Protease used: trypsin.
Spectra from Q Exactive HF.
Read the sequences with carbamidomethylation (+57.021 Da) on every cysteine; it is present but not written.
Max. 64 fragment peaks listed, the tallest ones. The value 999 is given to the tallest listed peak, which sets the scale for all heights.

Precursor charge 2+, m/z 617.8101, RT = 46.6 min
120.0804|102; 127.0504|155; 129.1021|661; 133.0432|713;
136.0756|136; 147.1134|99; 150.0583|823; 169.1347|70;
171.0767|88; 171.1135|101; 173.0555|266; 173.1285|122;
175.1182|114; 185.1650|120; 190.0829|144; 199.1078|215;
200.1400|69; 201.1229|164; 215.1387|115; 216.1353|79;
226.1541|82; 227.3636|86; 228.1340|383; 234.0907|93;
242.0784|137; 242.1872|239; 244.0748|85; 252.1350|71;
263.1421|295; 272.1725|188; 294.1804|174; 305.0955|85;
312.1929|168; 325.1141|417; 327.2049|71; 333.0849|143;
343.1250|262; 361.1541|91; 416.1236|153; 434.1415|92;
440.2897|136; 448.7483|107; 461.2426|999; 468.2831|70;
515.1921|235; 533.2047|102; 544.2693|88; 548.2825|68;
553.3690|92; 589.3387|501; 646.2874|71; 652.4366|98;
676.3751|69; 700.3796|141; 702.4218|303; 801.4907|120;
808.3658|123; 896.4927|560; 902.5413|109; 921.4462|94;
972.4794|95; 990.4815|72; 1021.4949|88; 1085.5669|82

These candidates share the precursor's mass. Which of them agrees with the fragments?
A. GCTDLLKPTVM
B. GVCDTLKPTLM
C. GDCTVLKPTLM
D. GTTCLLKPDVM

C, sequence GDCTVLKPTLM. The counts of b and y ions that match are 4 for A, 9 for B, 13 for C and 2 for D.

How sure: almost certain
Ion assignments:
imm. C(cam) 133.0432
y1 150.0583
b2 173.0555
y2 263.1421
internal PTL-H2O 294.1804
internal PTL 312.1929
internal KPT 327.2049
b3 333.0849
internal CTV 361.1541
b4-H2O 416.1236
internal LKPT 440.2897
y4 461.2426
b5-H2O 515.1921
b5 533.2047
y5 589.3387
b6 646.2874
y6 702.4218
y7 801.4907
y8 902.5413
b9 972.4794
b10 1085.5669